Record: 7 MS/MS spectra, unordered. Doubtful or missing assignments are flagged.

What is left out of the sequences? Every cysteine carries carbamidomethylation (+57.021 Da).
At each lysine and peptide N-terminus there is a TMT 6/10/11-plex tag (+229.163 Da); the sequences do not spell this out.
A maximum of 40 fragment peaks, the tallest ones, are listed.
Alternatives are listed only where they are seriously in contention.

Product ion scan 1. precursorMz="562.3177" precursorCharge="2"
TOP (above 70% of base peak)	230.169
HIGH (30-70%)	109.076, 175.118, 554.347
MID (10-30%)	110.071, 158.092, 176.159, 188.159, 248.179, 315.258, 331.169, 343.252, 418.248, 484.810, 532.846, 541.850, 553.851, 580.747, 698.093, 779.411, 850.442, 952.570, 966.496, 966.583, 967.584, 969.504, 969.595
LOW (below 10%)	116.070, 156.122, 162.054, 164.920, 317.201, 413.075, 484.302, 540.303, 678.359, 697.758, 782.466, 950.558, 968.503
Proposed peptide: STPYTAVR
Probability: 0.90
Chemical formula: C47[13C]4H83N12[15N]O15; Species: Mus musculus
Assigned peaks: 158.092 [y1-NH3], 175.118 [y1], 230.169 [tag ion], 317.201 [b1], 418.248 [b2], 678.359 [b4], 779.411 [b5], 850.442 [b6]

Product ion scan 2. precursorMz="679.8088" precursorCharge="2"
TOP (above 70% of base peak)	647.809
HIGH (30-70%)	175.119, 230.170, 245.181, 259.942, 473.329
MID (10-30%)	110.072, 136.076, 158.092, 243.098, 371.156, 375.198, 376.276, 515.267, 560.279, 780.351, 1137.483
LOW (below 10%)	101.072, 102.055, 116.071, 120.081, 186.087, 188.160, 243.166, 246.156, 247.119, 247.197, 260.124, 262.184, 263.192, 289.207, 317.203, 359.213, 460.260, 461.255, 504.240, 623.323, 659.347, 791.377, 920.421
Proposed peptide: SM[Oxidation]DFEEAER
Probability: 0.75
Assigned peaks: 102.055 [immonium E], 120.081 [immonium F], 158.092 [y1-NH3], 175.119 [y1], 230.170 [tag ion], 289.207 [a1], 317.203 [b1], 375.198 [y3], 504.240 [y4], 515.267 [b3-CH4SO], 647.809 [p-CH4SO^2+], 780.351 [y6], 791.377 [b5-CH4SO], 920.421 [b6-CH4SO]

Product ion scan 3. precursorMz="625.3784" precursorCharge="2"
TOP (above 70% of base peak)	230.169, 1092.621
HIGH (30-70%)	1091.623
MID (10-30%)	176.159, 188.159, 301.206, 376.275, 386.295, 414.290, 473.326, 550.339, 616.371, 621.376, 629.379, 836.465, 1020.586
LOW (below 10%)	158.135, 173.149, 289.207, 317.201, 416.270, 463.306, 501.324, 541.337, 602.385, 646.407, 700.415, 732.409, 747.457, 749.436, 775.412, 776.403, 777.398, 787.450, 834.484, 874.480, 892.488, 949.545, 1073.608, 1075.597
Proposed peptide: SVSTGNVK
Probability: 0.95
Chemical formula: C48[13C]8H98N12[15N]2O17; Species: Mus musculus
Assigned peaks: 230.169 [tag ion], 289.207 [a1], 317.201 [b1], 376.275 [y1], 416.270 [b2], 616.371 [p-H2O^2+], 629.379 [y4-NH3], 646.407 [y4], 747.457 [y5], 775.412 [b6], 834.484 [y6], 874.480 [b7]

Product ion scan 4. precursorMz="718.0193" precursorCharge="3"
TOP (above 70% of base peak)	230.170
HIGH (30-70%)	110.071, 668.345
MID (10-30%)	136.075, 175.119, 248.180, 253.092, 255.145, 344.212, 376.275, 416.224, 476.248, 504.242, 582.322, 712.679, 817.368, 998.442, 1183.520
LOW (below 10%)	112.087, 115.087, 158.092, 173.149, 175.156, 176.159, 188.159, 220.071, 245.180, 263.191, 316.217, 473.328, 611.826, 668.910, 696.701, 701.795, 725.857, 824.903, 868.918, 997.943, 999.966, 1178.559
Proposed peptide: unassigned

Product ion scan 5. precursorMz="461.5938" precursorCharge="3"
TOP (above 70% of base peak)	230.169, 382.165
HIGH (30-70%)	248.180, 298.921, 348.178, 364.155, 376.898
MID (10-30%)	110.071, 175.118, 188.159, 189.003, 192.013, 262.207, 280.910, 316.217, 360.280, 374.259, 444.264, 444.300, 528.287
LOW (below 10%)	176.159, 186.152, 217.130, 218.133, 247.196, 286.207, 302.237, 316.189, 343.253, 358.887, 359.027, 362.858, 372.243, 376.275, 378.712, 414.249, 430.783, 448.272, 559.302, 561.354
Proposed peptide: RDSAPVPQQR
Probability: 0.50
Assigned peaks: 175.118 [y1], 230.169 [tag ion], 378.712 [b5^2+], 528.287 [y4]

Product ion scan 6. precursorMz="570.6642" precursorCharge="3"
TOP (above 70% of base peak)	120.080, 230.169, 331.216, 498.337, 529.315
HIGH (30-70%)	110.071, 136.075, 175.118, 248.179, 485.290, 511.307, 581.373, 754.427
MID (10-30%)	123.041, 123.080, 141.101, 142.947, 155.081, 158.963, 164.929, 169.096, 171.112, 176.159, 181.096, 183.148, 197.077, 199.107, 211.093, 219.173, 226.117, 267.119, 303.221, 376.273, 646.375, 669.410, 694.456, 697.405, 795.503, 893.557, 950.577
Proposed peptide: TPTPAGPTIM[Oxidation]PLIR
Probability: 0.85
Chemical formula: C74[13C]4H133N18[15N]O21S; Species: Mus musculus
Assigned peaks: 175.118 [y1], 226.117 [internal PAG], 230.169 [tag ion], 303.221 [a1], 331.216 [b1], 498.337 [y4], 511.307 [b3-H2O], 529.315 [b3], 581.373 [y5-CH4SO], 669.410 [a5], 694.456 [y6-CH4SO], 697.405 [b5], 754.427 [b6], 795.503 [y7-CH4SO]

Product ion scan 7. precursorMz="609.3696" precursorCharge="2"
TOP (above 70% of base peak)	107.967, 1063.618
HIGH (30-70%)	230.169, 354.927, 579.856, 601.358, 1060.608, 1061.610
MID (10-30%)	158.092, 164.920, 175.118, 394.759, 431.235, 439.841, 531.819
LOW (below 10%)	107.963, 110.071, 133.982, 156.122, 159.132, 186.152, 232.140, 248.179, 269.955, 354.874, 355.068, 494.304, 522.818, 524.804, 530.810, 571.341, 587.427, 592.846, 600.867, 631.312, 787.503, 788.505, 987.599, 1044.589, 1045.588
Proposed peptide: KAEAQGR
Probability: 0.30
Assigned peaks: 158.092 [y1-NH3], 175.118 [y1], 230.169 [tag ion], 232.140 [y2], 431.235 [y4], 587.427 [b1], 631.312 [y6], 787.503 [b3]

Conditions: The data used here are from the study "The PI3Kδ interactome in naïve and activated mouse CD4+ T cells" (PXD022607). The biological material was derived from Mus musculus. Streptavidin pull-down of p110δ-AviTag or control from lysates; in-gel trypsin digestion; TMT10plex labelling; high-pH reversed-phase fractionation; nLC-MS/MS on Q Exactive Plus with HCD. Conditions of this sample: material: CD4+ T cell blasts; extract: streptavidin affinity purification; mixed: p110δ-AviTag vs control pull-down, unstimulated vs TCR-stimulated. Cleavage enzyme: trypsin. The instrument was Q Exactive Plus, and the fragmentation method was HCD.